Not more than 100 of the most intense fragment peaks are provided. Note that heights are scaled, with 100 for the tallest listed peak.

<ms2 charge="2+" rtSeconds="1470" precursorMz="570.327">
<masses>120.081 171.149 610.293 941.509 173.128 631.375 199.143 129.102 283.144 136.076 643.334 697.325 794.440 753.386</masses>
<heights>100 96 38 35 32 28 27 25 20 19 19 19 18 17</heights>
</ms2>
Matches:
- VVFYTGIVNK	90%
Monoisotopic mass: 1138.6386 Da | Share of listed intensity explained: 71% | Residues the ladder does not order: T5-K10
Assigned peaks: 120.081 (Imm-F) | 129.102 (y1-H2O) | 136.076 (Imm-Y) | 171.149 (a2) | 199.143 (b2) | 631.375 (y6) | 794.440 (y7) | 941.509 (y8)

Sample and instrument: Sample details: material: biological traces on historical clothing; extract: SDS-PAGE single band, trypsin digest. The proteins had been digested by trypsin. Analysis was carried out on Orbitrap Astral.